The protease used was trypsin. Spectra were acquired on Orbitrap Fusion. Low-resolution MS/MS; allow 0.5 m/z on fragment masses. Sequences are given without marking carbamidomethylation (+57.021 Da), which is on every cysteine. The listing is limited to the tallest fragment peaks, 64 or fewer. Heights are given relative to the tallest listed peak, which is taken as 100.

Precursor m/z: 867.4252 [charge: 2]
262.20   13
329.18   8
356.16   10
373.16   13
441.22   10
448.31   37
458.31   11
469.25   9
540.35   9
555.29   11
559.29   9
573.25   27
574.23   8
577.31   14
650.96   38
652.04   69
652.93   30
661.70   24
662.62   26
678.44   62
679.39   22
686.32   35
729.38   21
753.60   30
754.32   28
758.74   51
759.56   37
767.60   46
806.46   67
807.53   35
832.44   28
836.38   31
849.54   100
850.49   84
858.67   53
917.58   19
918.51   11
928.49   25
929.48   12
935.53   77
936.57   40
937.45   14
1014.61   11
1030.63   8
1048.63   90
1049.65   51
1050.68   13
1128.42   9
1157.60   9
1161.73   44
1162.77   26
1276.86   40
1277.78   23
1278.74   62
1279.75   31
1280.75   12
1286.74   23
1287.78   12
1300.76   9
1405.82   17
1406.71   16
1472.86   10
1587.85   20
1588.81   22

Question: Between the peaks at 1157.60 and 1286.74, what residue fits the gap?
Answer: A residue mass of 129.04, that of glutamate (E), matches the observed gap of 129.14.

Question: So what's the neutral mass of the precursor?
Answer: A neutral mass of 1732.836 Da follows from (m/z − 1.00728) × 2.

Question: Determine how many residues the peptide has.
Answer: The peptide has 15 residues.

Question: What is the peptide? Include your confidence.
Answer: AEQEDIIEKTESVDK
Match probability: 0.99

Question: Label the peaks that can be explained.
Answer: y2+ 262.20, y4+ 448.31, y5+ 577.31, y6+ 678.44, y7+ 806.46, y8+ 935.53, y9+ 1048.63, y10+ 1161.73, y11+ 1276.86, y12+ 1405.82, y13++ 767.60, b3+ 329.18, b4+ 458.31, b5+ 573.25, b6+ 686.32, b8+ 928.49, b10+ 1157.60, b11+ 1286.74, b13+ 1472.86, b14+ 1587.85, y5-H2O+ 559.29, y8-H2O+ 917.58, y9-H2O+ 1030.63, b4-NH3+ 441.22, b5-H2O+ 555.29, precursor-H2O++ 858.67, b5+ iso1 574.23, y6+ iso1 679.39, y7+ iso1 807.53, b8+ iso1 929.48, y8+ iso1 936.57, y9+ iso1 1049.65, y10+ iso1 1162.77, y11+ iso1 1277.78, b11+ iso1 1287.78, y12+ iso1 1406.71, b14+ iso1 1588.81